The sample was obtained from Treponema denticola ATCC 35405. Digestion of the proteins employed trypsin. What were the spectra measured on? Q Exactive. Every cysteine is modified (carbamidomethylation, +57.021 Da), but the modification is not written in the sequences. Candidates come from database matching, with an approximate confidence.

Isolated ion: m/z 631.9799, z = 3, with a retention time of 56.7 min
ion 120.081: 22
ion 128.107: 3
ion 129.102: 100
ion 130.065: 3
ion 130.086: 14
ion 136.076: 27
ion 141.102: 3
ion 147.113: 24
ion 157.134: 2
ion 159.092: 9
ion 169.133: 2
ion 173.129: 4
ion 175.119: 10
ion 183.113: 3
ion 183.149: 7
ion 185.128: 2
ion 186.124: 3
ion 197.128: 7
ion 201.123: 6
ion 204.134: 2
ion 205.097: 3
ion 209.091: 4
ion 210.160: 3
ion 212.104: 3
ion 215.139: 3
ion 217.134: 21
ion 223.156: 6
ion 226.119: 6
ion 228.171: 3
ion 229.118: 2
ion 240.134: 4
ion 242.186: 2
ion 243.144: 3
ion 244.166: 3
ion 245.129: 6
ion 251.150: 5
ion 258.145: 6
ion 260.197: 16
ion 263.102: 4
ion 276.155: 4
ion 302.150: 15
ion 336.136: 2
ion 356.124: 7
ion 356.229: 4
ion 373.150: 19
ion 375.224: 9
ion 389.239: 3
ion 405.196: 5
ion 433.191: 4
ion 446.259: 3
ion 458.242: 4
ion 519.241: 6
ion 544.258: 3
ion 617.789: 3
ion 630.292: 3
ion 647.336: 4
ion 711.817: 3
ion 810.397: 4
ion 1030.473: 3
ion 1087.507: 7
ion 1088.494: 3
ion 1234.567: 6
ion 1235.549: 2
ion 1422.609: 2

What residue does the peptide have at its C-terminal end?
It is lysine (K).

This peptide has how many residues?
The peptide has 16 residues.

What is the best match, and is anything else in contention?
KVPFGMFGGYYKNEEK, 99%

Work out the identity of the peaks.
147.113 [y1] | 276.155 [y2] | 405.196 [y3] | 519.241 [y4] | 647.336 [y5] | 810.397 [y6] | 1030.473 [y8] | 1087.507 [y9] | 544.258 [y9 2+] | 1234.567 [y10] | 617.789 [y10 2+] | 1422.609 [y12] | 711.817 [y12 2+] | 228.171 [b2] | 129.102 [y1-H2O] | 130.086 [y1-NH3] | 258.145 [y2-H2O] | 210.160 [b2-H2O] | 302.150 [internal PFG] | 336.136 [internal FGM] | 433.191 [internal PFGM] | 120.081 [imm(F)] | 136.076 [imm(Y)]

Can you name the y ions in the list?
y1, y2, y3, y4, y5, y6, y8, y9, y10 and y12.

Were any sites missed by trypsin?
missed=2; after K1 and K12.

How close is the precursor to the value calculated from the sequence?
Calculation gives m/z 631.9783, hence an error of +2.5 ppm.

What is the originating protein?
AMP-binding protein (TDE_0040, Q73RP5), residues 401 to 416.